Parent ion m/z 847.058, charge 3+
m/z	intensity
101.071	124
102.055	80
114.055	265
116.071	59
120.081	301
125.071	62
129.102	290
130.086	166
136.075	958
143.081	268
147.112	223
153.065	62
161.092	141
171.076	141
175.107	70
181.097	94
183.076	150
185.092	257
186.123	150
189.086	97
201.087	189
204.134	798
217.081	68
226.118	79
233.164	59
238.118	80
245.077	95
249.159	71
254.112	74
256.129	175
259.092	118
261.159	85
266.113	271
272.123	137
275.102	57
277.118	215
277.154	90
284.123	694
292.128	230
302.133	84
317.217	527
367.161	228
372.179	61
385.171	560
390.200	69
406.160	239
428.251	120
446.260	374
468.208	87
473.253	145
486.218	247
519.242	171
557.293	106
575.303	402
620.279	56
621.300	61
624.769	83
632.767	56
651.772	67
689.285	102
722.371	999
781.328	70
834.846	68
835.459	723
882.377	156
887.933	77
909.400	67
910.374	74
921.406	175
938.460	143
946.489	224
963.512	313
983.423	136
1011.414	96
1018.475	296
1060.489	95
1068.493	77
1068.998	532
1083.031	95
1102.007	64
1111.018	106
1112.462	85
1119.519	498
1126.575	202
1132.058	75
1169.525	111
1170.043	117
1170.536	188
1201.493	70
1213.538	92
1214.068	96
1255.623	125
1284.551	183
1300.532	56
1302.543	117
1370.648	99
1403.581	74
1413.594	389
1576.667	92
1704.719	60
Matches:
- (+42.01)-ASTTTC(+57.02)TRFTDEYQLFEELGK [high, 99%]
Modified residues: acetylation on the N-terminus and carbamidomethylation on C6 | Monoisotopic mass: 2538.1584 Da | Bonds covered: 19 of 20 | Protein match: Calcium/calmodulin-dependent protein kinase type II subunit delta (CAMK2D, Q13557) | Taxon: Homo sapiens | Stretches of unproven order: F9-T10
Peak identities: {"immonium Q": 101.071, "immonium E": 102.055, "b1": 114.055, "immonium F": 120.081, "y1-H2O": 129.102, "y1-NH3": 130.086, "immonium Y": 136.075, "y1": 147.112, "internal ST-CO": 161.092, "internal ST-H2O": 171.076, "b2-H2O": 183.076, "y2-H2O": 186.123, "internal ST": 189.086, "b2": 201.087, "y2": 204.134, "internal TD": 217.081, "internal LF-CO": 233.164, "internal DE": 245.077, "internal EE": 259.092, "internal LF": 261.159, "internal FE": 277.118, "b3-H2O": 284.123, "internal YQ": 292.128, "b3": 302.133, "y3": 317.217, "internal EEL": 372.179, "b4-H2O": 385.171, "internal LFE": 390.200, "internal FEE": 406.160, "y4-H2O": 428.251, "y4": 446.260, "y8-H2O++": 473.253, "b5-H2O": 486.218, "internal LFEE": 519.242, "y5-H2O": 557.293, "y5": 575.303, "y6": 722.371, "y7": 835.459, "y14++": 887.933, "b15++": 909.400, "b8": 921.406, "y15++": 938.460, "y8-NH3": 946.489, "y8": 963.512, "y16++": 1018.475, "y17-NH3++": 1060.489, "y17++": 1068.998, "y18-NH3++": 1111.018, "y18++": 1119.519, "y9": 1126.575, "b10": 1169.525, "y19++": 1170.043, "y19++ isotope": 1170.536, "y10": 1255.623, "b11": 1284.551, "y11": 1370.648, "b12": 1413.594, "b13": 1576.667, "b14": 1704.719}

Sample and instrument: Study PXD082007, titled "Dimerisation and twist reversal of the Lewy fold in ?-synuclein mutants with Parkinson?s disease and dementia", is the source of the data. The sample analysed here came from Homo sapiens. The sample: material: brain; extract: sarkosyl-insoluble fraction; method: label-free LC-MS/MS, Q Exactive Plus. Protease used: trypsin. How were the ions fragmented? By HCD.